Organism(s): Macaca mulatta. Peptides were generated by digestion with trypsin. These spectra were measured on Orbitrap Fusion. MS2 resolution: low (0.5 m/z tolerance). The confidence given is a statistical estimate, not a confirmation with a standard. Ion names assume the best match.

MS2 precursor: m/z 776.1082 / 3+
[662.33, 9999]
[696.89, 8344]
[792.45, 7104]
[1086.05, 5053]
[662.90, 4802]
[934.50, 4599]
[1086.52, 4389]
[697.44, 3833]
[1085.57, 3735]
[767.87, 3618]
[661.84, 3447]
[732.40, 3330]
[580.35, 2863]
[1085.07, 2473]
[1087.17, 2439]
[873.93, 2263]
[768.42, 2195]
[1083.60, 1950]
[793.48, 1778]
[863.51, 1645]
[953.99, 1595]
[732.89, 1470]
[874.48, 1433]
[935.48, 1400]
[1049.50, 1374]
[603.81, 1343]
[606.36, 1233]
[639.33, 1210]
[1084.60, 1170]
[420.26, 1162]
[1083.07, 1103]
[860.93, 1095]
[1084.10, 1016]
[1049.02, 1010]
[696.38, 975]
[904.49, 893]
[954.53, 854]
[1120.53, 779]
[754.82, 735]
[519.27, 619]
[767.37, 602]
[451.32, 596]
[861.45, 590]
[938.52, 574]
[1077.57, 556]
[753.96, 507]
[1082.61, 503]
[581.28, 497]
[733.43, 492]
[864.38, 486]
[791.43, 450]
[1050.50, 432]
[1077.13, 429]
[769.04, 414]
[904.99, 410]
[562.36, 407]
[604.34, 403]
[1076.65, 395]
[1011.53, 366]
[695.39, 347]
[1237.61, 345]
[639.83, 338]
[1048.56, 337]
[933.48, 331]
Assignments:
| m/z | ion |
|---|---|
| 420.26 | b1 |
| 451.32 | y1 |
| 519.27 | b2 |
| 562.36 | y2-H2O |
| 580.35 | y2 |
| 581.28 | y2 13C |
| 603.81 | b6++ or y12+++ |
| 606.36 | b3 |
| 639.33 | b7++ |
| 695.39 | y3 |
| 696.89 | b8++ |
| 732.40 | b9++ |
| 767.87 | b10++ |
| 792.45 | y4 |
| 793.48 | y4 13C |
| 860.93 | y11++ |
| 863.51 | y5 |
| 864.38 | y5 13C |
| 873.93 | b12++ |
| 904.49 | y12++ |
| 934.50 | y6 |
| 935.48 | y6 13C |
| 938.52 | b13++ |
| 953.99 | y13++ |
| 1049.50 | y7 |
| 1050.50 | y7 13C |
| 1120.53 | y8 |
Best hit: (+304.21)-DVSPAK(+304.21)ADAAPDEK(+304.21)
P(correct): 0.99
Molecular formula: C83[13C]21H171N19[15N]6O33 | Mass error: +1.3 ppm | Intensity explained: 46% | Bonds covered: 11 of 13 | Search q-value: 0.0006 | Protein: Polymeric immunoglobulin receptor (PIGR, F6WY82) | Position in protein: 572-585 | Species: Macaca mulatta | Neutral mass: 2325.303 Da